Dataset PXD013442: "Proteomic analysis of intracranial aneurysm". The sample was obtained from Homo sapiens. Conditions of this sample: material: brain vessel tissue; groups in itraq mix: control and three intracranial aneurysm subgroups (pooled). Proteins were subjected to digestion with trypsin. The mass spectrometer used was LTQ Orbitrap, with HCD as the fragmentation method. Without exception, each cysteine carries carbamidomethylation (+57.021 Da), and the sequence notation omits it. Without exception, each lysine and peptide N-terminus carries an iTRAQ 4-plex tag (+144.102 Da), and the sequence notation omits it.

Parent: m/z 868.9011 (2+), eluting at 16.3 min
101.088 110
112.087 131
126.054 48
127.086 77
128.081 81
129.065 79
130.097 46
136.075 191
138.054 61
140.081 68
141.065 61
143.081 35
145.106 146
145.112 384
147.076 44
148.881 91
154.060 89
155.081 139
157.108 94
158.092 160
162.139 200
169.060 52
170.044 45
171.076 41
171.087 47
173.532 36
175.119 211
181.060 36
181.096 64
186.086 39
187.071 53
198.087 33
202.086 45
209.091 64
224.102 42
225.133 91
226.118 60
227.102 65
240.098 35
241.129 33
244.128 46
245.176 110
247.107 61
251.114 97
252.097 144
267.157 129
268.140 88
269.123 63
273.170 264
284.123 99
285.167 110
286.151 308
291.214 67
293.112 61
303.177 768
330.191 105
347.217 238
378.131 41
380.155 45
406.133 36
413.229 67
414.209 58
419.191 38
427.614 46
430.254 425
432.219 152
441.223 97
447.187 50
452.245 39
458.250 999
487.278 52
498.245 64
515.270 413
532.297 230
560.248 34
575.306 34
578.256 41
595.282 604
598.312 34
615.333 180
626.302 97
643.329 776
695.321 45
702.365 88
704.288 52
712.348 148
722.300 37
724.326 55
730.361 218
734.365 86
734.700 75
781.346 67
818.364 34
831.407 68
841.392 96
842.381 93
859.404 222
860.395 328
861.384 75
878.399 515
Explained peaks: {"112.087": "R-NH3 immonium", "127.086": "int PG-CO", "136.075": "Y immonium", "155.081": "int PG", "157.108": "y1-H2O", "158.092": "y1-NH3", "169.060": "int GE-H2O", "175.119": "y1", "186.086": "int GQ", "187.071": "int GE", "209.091": "int EP-H2O", "227.102": "int EP", "245.176": "a1", "273.170": "b1", "284.123": "int EPG", "285.167": "y2-H2O", "286.151": "y2-NH3", "293.112": "int EY", "303.177": "y2", "330.191": "b2", "414.209": "y3-H2O", "430.254": "a3", "432.219": "y3", "441.223": "b3-NH3", "447.187": "int PGEY", "458.250": "b3", "487.278": "a4", "498.245": "b4-NH3", "515.270": "b4", "578.256": "y4-NH3", "595.282": "y4", "615.333": "a5", "626.302": "b5-NH3", "643.329": "b5", "702.365": "a6", "704.288": "int PGEYEQ", "712.348": "b6-H2O", "724.326": "y5", "730.361": "b6", "781.346": "y6", "831.407": "a7", "841.392": "b7-H2O", "842.381": "b7-NH3", "859.404": "b7", "860.395": "parent-NH3(2+)", "861.384": "y7-NH3", "878.399": "y7"}
Suggested sequence: QGQGQSEPGEYEQR
Conf.: almost certain
Modified residues: only the fixed ones
Molecular formula: C68[13C]3H109N22[15N]O28
Calculated monoisotopic mass: 1735.7883 Da
Precursor mass error: -0.4 ppm
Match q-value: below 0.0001
Taxon: Homo sapiens
Measured neutral mass: 1735.788 Da
Stretches of unproven order: none